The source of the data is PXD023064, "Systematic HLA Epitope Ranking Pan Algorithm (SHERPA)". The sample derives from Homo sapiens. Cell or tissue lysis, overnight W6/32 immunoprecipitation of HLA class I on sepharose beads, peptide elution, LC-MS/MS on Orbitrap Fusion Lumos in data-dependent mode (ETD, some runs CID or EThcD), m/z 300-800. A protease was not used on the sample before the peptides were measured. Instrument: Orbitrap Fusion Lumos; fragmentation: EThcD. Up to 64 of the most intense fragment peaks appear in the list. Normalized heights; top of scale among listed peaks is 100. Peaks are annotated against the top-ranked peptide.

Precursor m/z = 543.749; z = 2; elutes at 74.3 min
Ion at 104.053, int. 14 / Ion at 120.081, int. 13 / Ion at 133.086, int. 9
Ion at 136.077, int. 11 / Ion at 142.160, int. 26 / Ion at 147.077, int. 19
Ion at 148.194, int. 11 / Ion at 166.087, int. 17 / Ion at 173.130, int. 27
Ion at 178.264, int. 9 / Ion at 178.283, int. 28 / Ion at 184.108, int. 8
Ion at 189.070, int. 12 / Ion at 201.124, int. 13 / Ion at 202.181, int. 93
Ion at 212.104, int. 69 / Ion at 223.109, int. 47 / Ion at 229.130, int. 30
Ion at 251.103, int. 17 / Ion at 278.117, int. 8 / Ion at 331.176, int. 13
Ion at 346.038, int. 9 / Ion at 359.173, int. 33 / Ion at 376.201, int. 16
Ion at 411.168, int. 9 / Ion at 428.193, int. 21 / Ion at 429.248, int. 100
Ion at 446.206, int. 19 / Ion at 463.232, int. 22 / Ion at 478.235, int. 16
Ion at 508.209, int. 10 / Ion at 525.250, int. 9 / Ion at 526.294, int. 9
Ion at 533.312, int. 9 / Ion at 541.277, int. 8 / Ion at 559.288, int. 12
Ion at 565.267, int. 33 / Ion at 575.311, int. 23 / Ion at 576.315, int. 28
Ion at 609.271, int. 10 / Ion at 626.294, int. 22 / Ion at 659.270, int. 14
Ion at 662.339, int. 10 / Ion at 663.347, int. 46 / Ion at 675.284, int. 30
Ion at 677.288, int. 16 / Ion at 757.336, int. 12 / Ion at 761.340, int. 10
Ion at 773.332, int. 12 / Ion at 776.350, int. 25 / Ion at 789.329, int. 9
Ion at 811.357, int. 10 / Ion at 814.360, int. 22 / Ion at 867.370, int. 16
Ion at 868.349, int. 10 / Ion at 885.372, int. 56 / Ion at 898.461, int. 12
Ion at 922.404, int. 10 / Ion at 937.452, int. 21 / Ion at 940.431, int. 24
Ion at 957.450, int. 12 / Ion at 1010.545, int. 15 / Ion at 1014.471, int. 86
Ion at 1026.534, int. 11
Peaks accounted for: y2 at 147.077, y3 at 278.117, y6 at 675.284, y7 at 789.329, z6 at 659.270, b2 at 201.124, b5 at 559.288, b8 at 940.431, c4 at 429.248, c5 at 576.315, c6 at 663.347, c8 at 957.450, c9 at 1014.471, b5-18 at 541.277, b8-18 at 922.404, c5-1 at 575.311, c6-1 at 662.339, a2 at 173.130, internal PNF at 359.173, internal PNFS at 446.206, internal PNFSY at 609.271, imm. M at 104.053, imm. F at 120.081, imm. Y at 136.077
Shortlist:
1. SIPNFSYMGA, very strong
Mods: none
Molecular formula: C49H71N11O15S
Theoretical neutral mass: 1085.4852 Da
Share of listed intensity explained: 41%
Protein: Polyadenylate-binding protein-interacting protein 1 (PAIP1, Q9H074)
Residues: 210-219
Species: Homo sapiens